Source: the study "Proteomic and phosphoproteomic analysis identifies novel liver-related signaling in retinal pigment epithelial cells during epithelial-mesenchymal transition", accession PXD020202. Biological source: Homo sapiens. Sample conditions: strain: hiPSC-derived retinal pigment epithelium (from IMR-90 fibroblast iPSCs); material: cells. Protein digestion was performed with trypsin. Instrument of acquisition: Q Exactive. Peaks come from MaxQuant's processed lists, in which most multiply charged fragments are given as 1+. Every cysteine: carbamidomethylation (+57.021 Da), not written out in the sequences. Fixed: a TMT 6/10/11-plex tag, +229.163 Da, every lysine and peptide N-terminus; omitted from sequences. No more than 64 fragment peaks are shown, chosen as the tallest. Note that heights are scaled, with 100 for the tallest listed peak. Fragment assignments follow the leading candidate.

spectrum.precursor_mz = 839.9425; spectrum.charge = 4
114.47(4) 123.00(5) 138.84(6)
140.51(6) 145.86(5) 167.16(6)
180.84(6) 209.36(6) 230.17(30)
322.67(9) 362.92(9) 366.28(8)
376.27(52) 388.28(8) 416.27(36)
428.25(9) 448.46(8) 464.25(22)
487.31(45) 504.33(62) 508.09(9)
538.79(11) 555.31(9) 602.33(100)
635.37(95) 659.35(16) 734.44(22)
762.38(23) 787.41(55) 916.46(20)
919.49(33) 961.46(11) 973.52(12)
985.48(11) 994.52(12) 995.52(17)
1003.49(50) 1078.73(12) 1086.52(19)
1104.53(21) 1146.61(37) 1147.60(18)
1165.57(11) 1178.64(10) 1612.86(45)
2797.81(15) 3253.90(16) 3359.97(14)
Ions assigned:
ion	m/z
y1 +K	376.27
y2 +Q	504.33
y3 +M	635.37
y4 +V	734.44
y6 +ME	994.52
y8 +AL	1178.64
b2 +SV	416.27
b3 +A	487.31
b4 +D	602.33
b5 +G	659.35
b6 +Q	787.41
b7 +E	916.46
b8 +S	1003.49
b9 +T	1104.53
b8-H2O	985.48
b9-H2O	1086.52
a2	388.28
int. PPTPA	464.25
int. PTSGIV	555.31
cleaved tag	230.17
Candidates, best first:
* SVADGQESTPPTPAPTSGIVGALMEVMQK: 0.99
Mods: only the fixed ones; Elemental formula: C139[13C]8H244N34[15N]2O48S2; Calculated monoisotopic mass: 3355.7409 Da; Backbone bonds with an ion: 14 of 28; From protein: Actin nucleation-promoting factor WASL (WASL, O00401); Position in protein: 449-477; Species: Homo sapiens; Measured neutral mass: 3355.741 Da